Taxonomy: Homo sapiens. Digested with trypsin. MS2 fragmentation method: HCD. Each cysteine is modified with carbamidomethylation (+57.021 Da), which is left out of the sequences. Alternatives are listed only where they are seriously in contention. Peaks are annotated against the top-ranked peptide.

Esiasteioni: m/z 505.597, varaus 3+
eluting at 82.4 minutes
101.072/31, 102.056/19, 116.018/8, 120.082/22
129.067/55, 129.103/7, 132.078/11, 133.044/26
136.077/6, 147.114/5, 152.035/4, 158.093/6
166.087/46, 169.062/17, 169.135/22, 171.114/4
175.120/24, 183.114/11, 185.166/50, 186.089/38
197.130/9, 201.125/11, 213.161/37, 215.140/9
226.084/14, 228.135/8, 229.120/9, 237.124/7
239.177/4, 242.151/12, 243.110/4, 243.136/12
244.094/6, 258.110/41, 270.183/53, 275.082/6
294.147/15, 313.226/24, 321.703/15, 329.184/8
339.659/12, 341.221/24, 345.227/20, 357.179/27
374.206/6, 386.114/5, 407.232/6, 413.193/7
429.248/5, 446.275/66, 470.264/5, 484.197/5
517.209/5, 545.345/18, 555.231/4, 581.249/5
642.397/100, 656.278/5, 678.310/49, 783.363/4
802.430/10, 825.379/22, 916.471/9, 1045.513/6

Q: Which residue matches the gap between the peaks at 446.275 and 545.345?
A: The gap comes to 99.070. The residue that fits is valine (V), residue mass 99.068.

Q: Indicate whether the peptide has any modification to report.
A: Yes, record deamidation on Q3.

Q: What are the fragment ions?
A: [(175.120, "y1 +R"), (345.227, "y3 +GI"), (446.275, "y4 +T"), (545.345, "y5 +V"), (642.397, "y6 +P"), (321.703, "y6 2+"), (802.430, "y7 +C"), (916.471, "y8 +N"), (1045.513, "y9 +E"), (129.067, "b2 +GA"), (258.110, "b3 +Q[Deamidated]"), (357.179, "b4 +V"), (470.264, "b5 +I"), (158.093, "y1-NH3"), (429.248, "y4-NH3"), (101.072, "a2"), (329.184, "a4"), (517.209, "internal IENC"), (102.056, "Imm-E"), (133.044, "Imm-C(cam)")]

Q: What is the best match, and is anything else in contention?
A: GAQ[Deamidated]VIENCPVTGIR, probability 99%

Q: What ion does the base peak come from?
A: The peak at m/z 642.397 is assigned to y6, which represents the last 6 residues (PVTGIR), charge 1+.

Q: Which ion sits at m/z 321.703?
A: Assignment for m/z 321.703: y6 2+, i.e. the last 6 residues (PVTGIR), charge 2+.

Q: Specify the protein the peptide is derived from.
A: Sarcosine dehydrogenase, mitochondrial (SARDH, Q9UL12), residues 228 to 241.

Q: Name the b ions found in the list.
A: b2, b3, b4 and b5.